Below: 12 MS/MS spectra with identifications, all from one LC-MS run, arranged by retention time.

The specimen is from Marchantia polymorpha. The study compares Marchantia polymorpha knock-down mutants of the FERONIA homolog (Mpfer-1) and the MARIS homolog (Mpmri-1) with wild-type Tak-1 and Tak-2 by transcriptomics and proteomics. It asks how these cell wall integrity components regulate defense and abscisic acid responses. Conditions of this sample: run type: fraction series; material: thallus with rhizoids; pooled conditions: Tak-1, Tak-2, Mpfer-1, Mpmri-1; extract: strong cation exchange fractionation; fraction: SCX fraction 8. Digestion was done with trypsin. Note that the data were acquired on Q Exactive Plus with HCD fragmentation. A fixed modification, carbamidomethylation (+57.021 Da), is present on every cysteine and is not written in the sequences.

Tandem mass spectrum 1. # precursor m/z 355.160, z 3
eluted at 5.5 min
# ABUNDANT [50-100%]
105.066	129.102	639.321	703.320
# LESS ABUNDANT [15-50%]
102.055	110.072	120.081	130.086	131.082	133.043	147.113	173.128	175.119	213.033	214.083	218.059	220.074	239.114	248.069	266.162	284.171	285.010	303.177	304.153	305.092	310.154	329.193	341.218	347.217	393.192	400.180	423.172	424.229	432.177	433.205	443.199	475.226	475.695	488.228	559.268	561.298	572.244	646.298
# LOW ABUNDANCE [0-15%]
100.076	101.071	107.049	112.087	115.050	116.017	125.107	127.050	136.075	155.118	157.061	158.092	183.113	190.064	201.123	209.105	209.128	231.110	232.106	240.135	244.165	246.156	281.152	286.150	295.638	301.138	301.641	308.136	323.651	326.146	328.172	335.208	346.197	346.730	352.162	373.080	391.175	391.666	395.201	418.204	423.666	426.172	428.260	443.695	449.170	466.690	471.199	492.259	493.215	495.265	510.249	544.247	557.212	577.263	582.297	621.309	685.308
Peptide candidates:
* LSCGSAGM(ox)HK (high)
Modifications: oxidation on M8; Share of listed intensity explained: 40%; Bond coverage: 8 of 9
Labelled peaks: 110.072 -> immonium H, 129.102 -> y1-H2O, 130.086 -> y1-NH3, 133.043 -> immonium C(cam), 147.113 -> y1, 173.128 -> a2, 183.113 -> b2-H2O, 201.123 -> b2, 266.162 -> y2-H2O, 284.171 -> y2, 305.092 -> int(SCG), 323.651 -> y6 2+, 352.162 -> y7 2+, 400.180 -> y8-CH4SO 2+, 423.172 -> y8-H2O 2+, 423.666 -> y8-NH3 2+, 424.229 -> y4-CH4SO, 432.177 -> y8 2+, 443.695 -> y9-CH4SO 2+, 466.690 -> y9-H2O 2+, 471.199 -> y4-NH3, 475.695 -> y9 2+, 488.228 -> y4, 495.265 -> y5-CH4SO, 559.268 -> y5, 582.297 -> y6-CH4SO, 639.321 -> y7-CH4SO, 646.298 -> y6, 685.308 -> y7-H2O, 703.320 -> y7

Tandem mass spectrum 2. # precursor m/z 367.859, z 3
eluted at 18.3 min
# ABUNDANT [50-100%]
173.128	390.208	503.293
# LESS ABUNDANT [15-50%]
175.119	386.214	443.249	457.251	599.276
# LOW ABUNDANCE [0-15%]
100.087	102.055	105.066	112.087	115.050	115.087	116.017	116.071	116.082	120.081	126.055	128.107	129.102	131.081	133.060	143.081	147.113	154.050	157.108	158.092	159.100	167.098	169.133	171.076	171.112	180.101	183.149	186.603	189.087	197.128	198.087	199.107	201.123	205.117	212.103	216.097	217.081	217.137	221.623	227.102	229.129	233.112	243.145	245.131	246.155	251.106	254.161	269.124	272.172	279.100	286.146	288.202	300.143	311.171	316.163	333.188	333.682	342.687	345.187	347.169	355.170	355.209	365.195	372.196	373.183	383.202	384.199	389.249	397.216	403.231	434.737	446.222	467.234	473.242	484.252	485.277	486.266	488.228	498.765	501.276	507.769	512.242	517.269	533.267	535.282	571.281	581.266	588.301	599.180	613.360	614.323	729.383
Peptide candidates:
* SERPELGSAR (high)
Modifications: none; Share of listed intensity explained: 51%; Bond coverage: 8 of 9; Source protein: Electron transfer flavoprotein subunit alpha (AXG93_1160s1170, A0A176VN82)
Labelled peaks: 102.055 -> immonium E, 112.087 -> immonium R-NH3, 157.108 -> y1-H2O, 158.092 -> y1-NH3, 167.098 -> y3 2+, 171.112 -> int(LG), 175.119 -> y1, 186.603 -> y4-H2O 2+, 189.087 -> a2, 198.087 -> int(GSA-H2O), 199.107 -> int(PE-CO), 216.097 -> int(GSA), 217.081 -> b2, 227.102 -> int(PE), 229.129 -> y2-NH3, 243.145 -> y5-H2O 2+, 246.155 -> y2, 254.161 -> int(RP), 300.143 -> b5 2+, 316.163 -> y3-NH3, 333.188 -> y3, 345.187 -> a3, 355.170 -> b3-H2O, 365.195 -> y7 2+, 372.196 -> y4-H2O, 373.183 -> b3, 383.202 -> int(ERP), 390.208 -> y4, 434.737 -> y8-NH3 2+, 443.249 -> y8 2+, 485.277 -> y5-H2O, 486.266 -> y5-NH3, 498.765 -> y9-H2O 2+, 503.293 -> y5, 507.769 -> y9 2+, 512.242 -> int(ERPE), 571.281 -> a5, 581.266 -> b5-H2O, 599.276 -> b5, 614.323 -> y6-H2O, 729.383 -> y7

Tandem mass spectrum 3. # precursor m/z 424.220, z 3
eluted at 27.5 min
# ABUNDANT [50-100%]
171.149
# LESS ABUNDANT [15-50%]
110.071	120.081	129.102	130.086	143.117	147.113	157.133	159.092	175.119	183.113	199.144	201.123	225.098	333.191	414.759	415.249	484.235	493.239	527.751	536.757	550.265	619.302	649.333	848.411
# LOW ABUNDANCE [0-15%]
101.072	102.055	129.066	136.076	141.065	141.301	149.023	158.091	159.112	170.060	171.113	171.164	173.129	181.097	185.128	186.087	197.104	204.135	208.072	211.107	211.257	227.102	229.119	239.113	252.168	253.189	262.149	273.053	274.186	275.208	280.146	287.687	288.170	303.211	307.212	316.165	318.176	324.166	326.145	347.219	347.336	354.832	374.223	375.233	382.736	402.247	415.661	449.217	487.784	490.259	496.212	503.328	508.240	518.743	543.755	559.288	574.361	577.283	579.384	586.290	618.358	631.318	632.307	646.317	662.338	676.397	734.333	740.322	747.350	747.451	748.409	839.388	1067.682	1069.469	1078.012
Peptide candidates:
* VVSHTTSPEWK (high)
Modifications: none; Share of listed intensity explained: 43%; Bond coverage: 8 of 10
Labelled peaks: 102.055 -> immonium E, 110.071 -> immonium H, 129.102 -> y1-H2O, 130.086 -> y1-NH3, 147.113 -> y1, 159.092 -> immonium W, 171.149 -> a2, 199.144 -> b2, 280.146 -> y4 2+, 316.165 -> y2-NH3, 324.166 -> int(VSH), 326.145 -> int(SHT), 333.191 -> y2, 484.235 -> y8-H2O 2+, 493.239 -> y8 2+, 527.751 -> y9-H2O 2+, 536.757 -> y9 2+, 559.288 -> y4, 577.283 -> y10-H2O 2+, 586.290 -> y10 2+, 646.317 -> y5, 848.411 -> y7

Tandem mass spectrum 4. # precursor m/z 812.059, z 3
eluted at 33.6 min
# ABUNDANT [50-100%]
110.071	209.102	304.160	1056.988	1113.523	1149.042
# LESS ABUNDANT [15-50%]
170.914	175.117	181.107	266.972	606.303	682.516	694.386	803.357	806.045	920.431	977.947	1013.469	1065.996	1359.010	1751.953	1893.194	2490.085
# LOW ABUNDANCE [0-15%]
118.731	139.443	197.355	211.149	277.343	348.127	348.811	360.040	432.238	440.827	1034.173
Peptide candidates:
* HALSADNEQKEPPREEIADER (fairly high)
Modifications: none; Share of listed intensity explained: 69%; Bond coverage: 9 of 20
Labelled peaks: 110.071 -> immonium H, 175.117 -> y1, 181.107 -> a2, 209.102 -> b2, 304.160 -> y2, 606.303 -> y10 2+, 806.045 -> precursor-H2O 3+, 920.431 -> y15 2+, 977.947 -> y16 2+, 1013.469 -> y17 2+, 1056.988 -> y18 2+, 1065.996 -> b19 2+, 1113.523 -> y19 2+, 1149.042 -> y20 2+

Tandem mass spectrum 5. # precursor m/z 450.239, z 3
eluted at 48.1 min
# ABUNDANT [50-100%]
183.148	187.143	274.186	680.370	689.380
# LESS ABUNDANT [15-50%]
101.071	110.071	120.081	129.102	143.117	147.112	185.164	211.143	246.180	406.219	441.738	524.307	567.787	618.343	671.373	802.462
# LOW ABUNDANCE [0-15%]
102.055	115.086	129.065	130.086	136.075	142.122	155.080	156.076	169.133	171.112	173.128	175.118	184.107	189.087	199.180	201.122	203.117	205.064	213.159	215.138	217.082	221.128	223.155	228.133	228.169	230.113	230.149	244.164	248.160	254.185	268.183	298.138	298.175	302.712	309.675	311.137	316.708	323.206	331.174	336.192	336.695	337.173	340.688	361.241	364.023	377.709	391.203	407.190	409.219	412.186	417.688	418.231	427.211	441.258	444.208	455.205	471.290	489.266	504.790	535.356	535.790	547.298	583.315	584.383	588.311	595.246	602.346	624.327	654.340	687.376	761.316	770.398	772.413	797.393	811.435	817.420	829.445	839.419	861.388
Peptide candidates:
* TIGM(ox)IHPPPDVR (high)
Modifications: oxidation on M4; Share of listed intensity explained: 31%; Bond coverage: 7 of 11; Source protein: Splicing factor 3A subunit 1 (AXG93_4542s1050, A0A176W0I9)
Labelled peaks: 110.071 -> immonium H, 175.118 -> y1, 187.143 -> a2, 215.138 -> b2, 244.164 -> a3, 274.186 -> y2, 340.688 -> y6 2+, 407.190 -> int(PPPD), 409.219 -> y7 2+, 455.205 -> int(GM(ox)IH), 535.790 -> y10-CH4SO 2+, 567.787 -> y10 2+, 583.315 -> y5, 624.327 -> y11 2+, 680.370 -> y6, 817.420 -> y7

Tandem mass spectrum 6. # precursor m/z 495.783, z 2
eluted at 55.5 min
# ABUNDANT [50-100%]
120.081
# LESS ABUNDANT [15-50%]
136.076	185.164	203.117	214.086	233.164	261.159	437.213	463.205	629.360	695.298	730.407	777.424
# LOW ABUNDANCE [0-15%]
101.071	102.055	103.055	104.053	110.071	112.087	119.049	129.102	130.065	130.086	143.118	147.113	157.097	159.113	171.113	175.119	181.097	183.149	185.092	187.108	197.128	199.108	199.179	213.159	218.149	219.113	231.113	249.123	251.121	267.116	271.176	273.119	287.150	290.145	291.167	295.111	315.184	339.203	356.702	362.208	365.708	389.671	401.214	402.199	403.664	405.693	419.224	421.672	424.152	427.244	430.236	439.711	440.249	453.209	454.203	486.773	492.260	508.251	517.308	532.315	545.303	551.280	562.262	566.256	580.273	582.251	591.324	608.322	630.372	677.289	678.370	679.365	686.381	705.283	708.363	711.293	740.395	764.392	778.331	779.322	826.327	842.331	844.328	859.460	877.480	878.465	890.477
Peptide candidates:
* LFTPLQSGK (high)
Modifications: none; Share of listed intensity explained: 39%; Bond coverage: 6 of 8
Labelled peaks: 101.071 -> immonium Q, 120.081 -> immonium F, 129.102 -> y1-H2O, 130.086 -> y1-NH3, 147.113 -> y1, 187.108 -> y2-NH3, 233.164 -> a2, 261.159 -> b2, 273.119 -> int(QSG), 291.167 -> y3, 315.184 -> y6 2+, 339.203 -> int(PLQ), 356.702 -> y7-H2O 2+, 362.208 -> b3, 365.708 -> y7 2+, 401.214 -> y4-H2O, 402.199 -> y4-NH3, 419.224 -> y4, 430.236 -> y8-H2O 2+, 440.249 -> int(TPLQ), 629.360 -> y6, 730.407 -> y7, 859.460 -> y8-H2O, 877.480 -> y8

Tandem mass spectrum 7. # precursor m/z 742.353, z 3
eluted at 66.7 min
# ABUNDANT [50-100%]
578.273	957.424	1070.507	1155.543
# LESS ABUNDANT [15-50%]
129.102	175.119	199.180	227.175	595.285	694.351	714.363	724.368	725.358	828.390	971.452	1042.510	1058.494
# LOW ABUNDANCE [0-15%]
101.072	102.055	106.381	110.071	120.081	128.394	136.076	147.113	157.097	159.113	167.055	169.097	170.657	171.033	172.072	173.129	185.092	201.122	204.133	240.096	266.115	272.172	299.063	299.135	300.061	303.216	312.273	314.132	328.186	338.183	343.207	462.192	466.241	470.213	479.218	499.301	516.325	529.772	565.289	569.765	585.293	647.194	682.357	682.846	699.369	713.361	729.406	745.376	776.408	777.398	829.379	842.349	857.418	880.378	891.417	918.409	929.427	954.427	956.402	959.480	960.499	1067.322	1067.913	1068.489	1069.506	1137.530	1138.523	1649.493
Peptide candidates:
* SVRPASDDELPSNYVEQYR (high)
Modifications: none; Share of listed intensity explained: 62%; Bond coverage: 14 of 18
Labelled peaks: 101.072 -> immonium Q, 102.055 -> immonium E, 136.076 -> immonium Y, 157.097 -> int(PS-CO), 159.113 -> a2, 169.097 -> b2-H2O, 175.119 -> y1, 185.092 -> int(PS), 299.135 -> int(PSN), 338.183 -> y2, 343.207 -> b3, 466.241 -> y3, 470.213 -> b9-H2O 2+, 479.218 -> b9 2+, 569.765 -> y9-NH3 2+, 578.273 -> y9 2+, 595.285 -> y4, 694.351 -> y5, 713.361 -> b7, 828.390 -> b8, 857.418 -> y6, 929.427 -> a9, 954.427 -> y7-NH3, 957.424 -> b9, 971.452 -> y7, 1042.510 -> a10, 1058.494 -> y8, 1069.506 -> y18 2+, 1070.507 -> b10, 1137.530 -> y9-H2O, 1138.523 -> y9-NH3, 1155.543 -> y9

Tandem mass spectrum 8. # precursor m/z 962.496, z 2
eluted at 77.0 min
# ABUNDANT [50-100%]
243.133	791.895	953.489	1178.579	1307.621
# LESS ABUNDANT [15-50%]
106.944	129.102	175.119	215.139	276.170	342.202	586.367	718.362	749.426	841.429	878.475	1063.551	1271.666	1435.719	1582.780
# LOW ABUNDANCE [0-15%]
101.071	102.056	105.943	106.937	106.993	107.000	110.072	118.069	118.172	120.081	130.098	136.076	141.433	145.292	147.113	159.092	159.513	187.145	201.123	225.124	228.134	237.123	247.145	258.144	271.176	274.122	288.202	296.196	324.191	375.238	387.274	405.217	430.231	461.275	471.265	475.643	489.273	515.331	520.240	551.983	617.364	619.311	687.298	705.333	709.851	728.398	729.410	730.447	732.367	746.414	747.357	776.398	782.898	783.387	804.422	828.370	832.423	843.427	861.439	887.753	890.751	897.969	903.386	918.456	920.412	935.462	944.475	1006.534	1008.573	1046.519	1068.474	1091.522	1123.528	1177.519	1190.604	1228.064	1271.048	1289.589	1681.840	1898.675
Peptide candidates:
* ELVFKEDGQEYAQVLR (high)
Modifications: none; Share of listed intensity explained: 78%; Bond coverage: 15 of 15
Labelled peaks: 101.071 -> immonium Q, 102.056 -> a1, 120.081 -> immonium F, 136.076 -> immonium Y, 175.119 -> y1, 215.139 -> a2, 225.124 -> b2-H2O, 228.134 -> int(QV), 243.133 -> b2, 247.145 -> int(VF), 258.144 -> int(KE), 271.176 -> y2-NH3, 276.170 -> int(FK), 288.202 -> y2, 324.191 -> b3-H2O, 342.202 -> b3, 375.238 -> int(VFK), 387.274 -> y3, 461.275 -> a4, 471.265 -> b4-H2O, 489.273 -> b4, 515.331 -> y4, 520.240 -> int(FKED), 586.367 -> y5, 617.364 -> b5, 705.333 -> b12 2+, 709.851 -> y12-NH3 2+, 718.362 -> y12 2+, 728.398 -> b6-H2O, 746.414 -> b6, 749.426 -> y6, 782.898 -> y13-H2O 2+, 783.387 -> y13-NH3 2+, 791.895 -> y13 2+, 832.423 -> y14-H2O 2+, 841.429 -> y14 2+, 843.427 -> b7-H2O, 861.439 -> b7, 878.475 -> y7, 897.969 -> y15 2+, 918.456 -> b8, 953.489 -> precursor-H2O 2+, 1006.534 -> y8, 1046.519 -> b9, 1063.551 -> y9, 1178.579 -> y10, 1307.621 -> y11, 1435.719 -> y12, 1582.780 -> y13, 1681.840 -> y14

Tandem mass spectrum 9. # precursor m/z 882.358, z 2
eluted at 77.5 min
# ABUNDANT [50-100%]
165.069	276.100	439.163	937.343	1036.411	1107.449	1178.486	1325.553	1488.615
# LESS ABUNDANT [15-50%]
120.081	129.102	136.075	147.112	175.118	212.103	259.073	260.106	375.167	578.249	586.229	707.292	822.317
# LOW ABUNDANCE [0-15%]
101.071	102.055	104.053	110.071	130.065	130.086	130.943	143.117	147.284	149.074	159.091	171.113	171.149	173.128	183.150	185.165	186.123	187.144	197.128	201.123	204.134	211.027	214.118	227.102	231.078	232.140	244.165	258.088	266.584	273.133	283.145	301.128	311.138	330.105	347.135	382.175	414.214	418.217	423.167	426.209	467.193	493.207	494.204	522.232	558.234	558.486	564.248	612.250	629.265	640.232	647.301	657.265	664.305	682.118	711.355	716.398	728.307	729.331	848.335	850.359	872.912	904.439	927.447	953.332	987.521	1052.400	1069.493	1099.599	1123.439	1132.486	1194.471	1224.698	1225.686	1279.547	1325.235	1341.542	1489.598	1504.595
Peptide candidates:
* M(ox)QYFAAVDDECWGR (high)
Modifications: oxidation on M1; Share of listed intensity explained: 65%; Bond coverage: 12 of 13
Labelled peaks: 101.071 -> immonium Q, 102.055 -> immonium E, 104.053 -> immonium M, 120.081 -> immonium F, 136.075 -> immonium Y, 143.117 -> int(AV-CO), 159.091 -> immonium W, 171.113 -> int(AV), 175.118 -> y1, 212.103 -> b2-CH4SO, 232.140 -> y2, 258.088 -> b2-H2O, 259.073 -> b2-NH3, 276.100 -> b2, 283.145 -> int(YF-CO), 311.138 -> int(YF), 375.167 -> b3-CH4SO, 382.175 -> int(YFA), 418.217 -> y3, 439.163 -> b3, 522.232 -> b4-CH4SO, 558.234 -> a4, 578.249 -> y4, 586.229 -> b4, 657.265 -> b5, 664.305 -> b6-CH4SO, 707.292 -> y5, 728.307 -> b6, 822.317 -> y6, 850.359 -> precursor-CH4SO 2+, 937.343 -> y7, 1036.411 -> y8, 1107.449 -> y9, 1178.486 -> y10, 1325.553 -> y11, 1488.615 -> y12

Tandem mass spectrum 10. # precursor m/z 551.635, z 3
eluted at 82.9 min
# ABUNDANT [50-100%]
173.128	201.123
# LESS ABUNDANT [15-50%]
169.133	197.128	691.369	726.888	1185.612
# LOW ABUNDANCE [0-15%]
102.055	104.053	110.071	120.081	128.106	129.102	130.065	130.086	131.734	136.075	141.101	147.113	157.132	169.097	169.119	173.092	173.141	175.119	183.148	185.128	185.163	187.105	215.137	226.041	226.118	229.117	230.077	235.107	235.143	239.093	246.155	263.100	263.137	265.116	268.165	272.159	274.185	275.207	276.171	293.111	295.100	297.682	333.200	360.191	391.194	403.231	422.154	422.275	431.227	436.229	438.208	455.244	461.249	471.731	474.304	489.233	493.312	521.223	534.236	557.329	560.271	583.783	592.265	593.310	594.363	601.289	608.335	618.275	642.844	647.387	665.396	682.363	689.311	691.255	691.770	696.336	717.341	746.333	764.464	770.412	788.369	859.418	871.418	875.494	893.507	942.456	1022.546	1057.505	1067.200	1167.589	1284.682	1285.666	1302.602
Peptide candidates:
* SLAPVYEEVATAFKK (high)
Modifications: none; Share of listed intensity explained: 85%; Bond coverage: 13 of 14; Source protein: protein disulfide-isomerase (AXG93_763s1270, A0A176WRD3)
Labelled peaks: 102.055 -> immonium E, 120.081 -> immonium F, 129.102 -> y1-H2O, 130.086 -> y1-NH3, 136.075 -> immonium Y, 141.101 -> int(AP-CO), 147.113 -> y1, 157.132 -> int(LA-CO), 169.097 -> int(AP), 169.133 -> int(PV-CO), 173.092 -> int(AT), 173.128 -> a2, 185.128 -> int(LA), 197.128 -> int(PV), 201.123 -> b2, 229.117 -> int(EV), 235.143 -> int(VY-CO), 263.137 -> int(VY), 265.116 -> int(YE-CO), 268.165 -> int(APV), 272.159 -> b3, 275.207 -> y2, 276.171 -> int(FK), 293.111 -> int(YE), 297.682 -> y5 2+, 333.200 -> y6 2+, 360.191 -> int(PVY), 391.194 -> int(ATAF), 422.154 -> int(YEE), 422.275 -> y3, 431.227 -> int(APVY), 461.249 -> y12 3+, 489.233 -> int(PVYE), 493.312 -> y4, 521.223 -> int(VYEE), 593.310 -> y10 2+, 594.363 -> y5, 618.275 -> int(PVYEE), 642.844 -> y11 2+, 647.387 -> y6-H2O, 665.396 -> y6, 682.363 -> y12-H2O 2+, 691.369 -> y12 2+, 717.341 -> int(PVYEEV), 726.888 -> y13 2+, 764.464 -> y7, 871.418 -> b8-H2O, 875.494 -> y8-H2O, 893.507 -> y8, 1022.546 -> y9, 1185.612 -> y10, 1284.682 -> y11

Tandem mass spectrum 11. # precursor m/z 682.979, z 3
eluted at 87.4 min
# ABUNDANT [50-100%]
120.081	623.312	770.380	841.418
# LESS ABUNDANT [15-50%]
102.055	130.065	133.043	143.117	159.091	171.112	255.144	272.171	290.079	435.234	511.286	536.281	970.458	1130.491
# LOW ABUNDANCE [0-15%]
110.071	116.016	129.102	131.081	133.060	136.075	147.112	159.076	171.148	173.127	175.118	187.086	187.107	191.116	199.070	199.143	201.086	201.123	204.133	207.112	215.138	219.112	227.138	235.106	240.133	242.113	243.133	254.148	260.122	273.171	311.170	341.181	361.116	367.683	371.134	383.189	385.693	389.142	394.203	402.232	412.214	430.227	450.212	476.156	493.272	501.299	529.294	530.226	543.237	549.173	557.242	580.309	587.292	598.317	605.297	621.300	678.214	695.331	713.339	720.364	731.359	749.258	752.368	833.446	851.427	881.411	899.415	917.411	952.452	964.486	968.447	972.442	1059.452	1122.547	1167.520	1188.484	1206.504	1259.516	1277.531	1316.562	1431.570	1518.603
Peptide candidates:
* GLTGTVSDWCEAFSTYPR (high)
Modifications: only the fixed ones; Share of listed intensity explained: 81%; Bond coverage: 13 of 17; Source protein: Methyltransferase (AXG93_3791s1070, A0A176WNM5)
Labelled peaks: 102.055 -> immonium E, 120.081 -> immonium F, 131.081 -> int(TG-CO), 133.043 -> immonium C(cam), 136.075 -> immonium Y, 143.117 -> a2, 159.076 -> int(TG), 159.091 -> immonium W, 171.112 -> b2, 173.127 -> int(TV-CO), 175.118 -> y1, 187.107 -> int(VS), 191.116 -> int(AF-CO), 201.086 -> int(EA), 201.123 -> int(TV), 207.112 -> int(FS-CO), 215.138 -> int(LT), 219.112 -> int(AF), 235.106 -> int(FS), 242.113 -> int(TGT-H2O), 254.148 -> b3-H2O, 255.144 -> y2-NH3, 260.122 -> int(TGT), 272.171 -> y2, 290.079 -> int(CE), 311.170 -> b4-H2O, 361.116 -> int(CEA), 371.134 -> int(SDW-H2O), 385.693 -> y6 2+, 389.142 -> int(SDW), 402.232 -> a5, 412.214 -> b5-H2O, 430.227 -> b5, 435.234 -> y3, 476.156 -> int(WCE), 501.299 -> a6, 511.286 -> b6-H2O, 529.294 -> b6, 536.281 -> y4, 549.173 -> int(SDWC), 598.317 -> b7-H2O, 605.297 -> y5-H2O, 623.312 -> y5, 713.339 -> b8-H2O, 731.359 -> b8, 752.368 -> y6-H2O, 770.380 -> y6, 841.418 -> y7, 899.415 -> b9-H2O, 952.452 -> y8-H2O, 970.458 -> y8, 1059.452 -> b10-H2O, 1130.491 -> y9, 1188.484 -> b11-H2O, 1206.504 -> b11, 1259.516 -> b12-H2O, 1277.531 -> b12, 1316.562 -> y10

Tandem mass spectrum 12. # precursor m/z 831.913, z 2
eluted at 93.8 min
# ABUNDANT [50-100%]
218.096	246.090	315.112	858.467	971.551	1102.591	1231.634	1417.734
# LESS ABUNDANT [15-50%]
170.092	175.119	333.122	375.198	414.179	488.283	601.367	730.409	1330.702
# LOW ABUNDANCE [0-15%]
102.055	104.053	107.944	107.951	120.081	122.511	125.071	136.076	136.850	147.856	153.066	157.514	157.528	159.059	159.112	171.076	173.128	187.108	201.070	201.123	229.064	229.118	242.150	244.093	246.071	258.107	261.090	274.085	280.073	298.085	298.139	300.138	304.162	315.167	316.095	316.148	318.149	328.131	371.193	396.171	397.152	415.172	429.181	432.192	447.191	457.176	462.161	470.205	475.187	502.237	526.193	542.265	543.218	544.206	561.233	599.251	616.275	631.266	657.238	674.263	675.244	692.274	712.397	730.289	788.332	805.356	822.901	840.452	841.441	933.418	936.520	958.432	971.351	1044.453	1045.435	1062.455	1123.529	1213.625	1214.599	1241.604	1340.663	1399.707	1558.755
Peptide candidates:
* NMSVEMLQELLAER (high)
Modifications: none; Share of listed intensity explained: 84%; Bond coverage: 12 of 13; Source protein: Peptidase C14 caspase domain-containing protein (AXG93_237s1000, A0A176VKF0)
Labelled peaks: 102.055 -> immonium E, 104.053 -> immonium M, 159.112 -> int(SV-CO), 175.119 -> y1, 187.108 -> int(SV), 201.123 -> int(VE-CO), 218.096 -> a2, 229.064 -> b2-NH3, 229.118 -> int(VE), 242.150 -> int(LQ), 246.090 -> b2, 258.107 -> int(QE), 261.090 -> int(EM), 298.139 -> int(SVE-H2O), 300.138 -> int(MSV-H2O), 304.162 -> y2, 315.112 -> b3-H2O, 316.095 -> b3-NH3, 316.148 -> int(SVE), 318.149 -> int(MSV), 333.122 -> b3, 371.193 -> int(LQE), 375.198 -> y3, 414.179 -> b4-H2O, 432.192 -> b4, 447.191 -> int(MSVE), 488.283 -> y4, 543.218 -> b5-H2O, 544.206 -> b5-NH3, 561.233 -> b5, 601.367 -> y5, 674.263 -> b6-H2O, 675.244 -> b6-NH3, 692.274 -> b6, 712.397 -> y6-H2O, 730.409 -> y6, 788.332 -> b7-NH3, 805.356 -> b7, 822.901 -> precursor-H2O 2+, 840.452 -> y7-H2O, 841.441 -> y7-NH3, 858.467 -> y7, 933.418 -> b8, 971.551 -> y8, 1044.453 -> b9-H2O, 1045.435 -> b9-NH3, 1062.455 -> b9, 1102.591 -> y9, 1213.625 -> y10-H2O, 1214.599 -> y10-NH3, 1231.634 -> y10, 1330.702 -> y11, 1417.734 -> y12